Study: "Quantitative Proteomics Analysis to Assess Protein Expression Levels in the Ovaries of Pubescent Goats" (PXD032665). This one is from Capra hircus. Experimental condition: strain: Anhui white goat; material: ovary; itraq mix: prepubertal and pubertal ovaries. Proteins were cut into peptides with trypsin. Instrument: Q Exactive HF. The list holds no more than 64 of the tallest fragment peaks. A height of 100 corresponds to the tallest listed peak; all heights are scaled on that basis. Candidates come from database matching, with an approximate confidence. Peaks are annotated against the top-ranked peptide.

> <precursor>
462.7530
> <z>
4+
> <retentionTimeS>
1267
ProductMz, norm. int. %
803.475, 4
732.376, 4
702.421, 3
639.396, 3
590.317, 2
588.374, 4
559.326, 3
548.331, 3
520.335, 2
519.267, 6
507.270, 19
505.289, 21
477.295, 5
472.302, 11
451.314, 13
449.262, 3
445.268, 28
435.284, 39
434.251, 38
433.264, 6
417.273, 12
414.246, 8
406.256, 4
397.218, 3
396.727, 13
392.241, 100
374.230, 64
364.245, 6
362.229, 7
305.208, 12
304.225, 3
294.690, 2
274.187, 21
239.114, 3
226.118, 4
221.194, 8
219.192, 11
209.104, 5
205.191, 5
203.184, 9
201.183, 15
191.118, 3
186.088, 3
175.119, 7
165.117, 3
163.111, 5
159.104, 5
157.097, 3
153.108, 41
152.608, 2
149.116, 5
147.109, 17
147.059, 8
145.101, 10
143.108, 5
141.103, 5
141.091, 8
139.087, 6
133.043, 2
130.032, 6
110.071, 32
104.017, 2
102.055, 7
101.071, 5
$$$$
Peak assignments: 451.314 [y1 +K(+304.21)]; 588.374 [y2 +H]; 294.690 [y2++]; 702.421 [y3 +N]; 803.475 [y4 +T]; 434.251 [b1 +(+304.21)-E]; 505.289 [b2 +A]; 590.317 [y8-NH3++]; 406.256 [a1]; 477.295 [a2]; 101.071 [imm. Q]; 102.055 [imm. E]; 110.071 [imm. H]; 305.208 [cleaved tag]
Putative peptide: (+304.21)-EAFGQAHTNHK(+304.21) (confidence 0.99)
PTMs: an iTRAQ 8-plex tag on the N-terminus and an iTRAQ 8-plex tag on K11 | Theoretical neutral mass: 1846.9900 Da | Share of listed intensity explained: 21% | Bond coverage: 6 of 10 | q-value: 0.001 | Order not fixed by the main ion series: F3-H7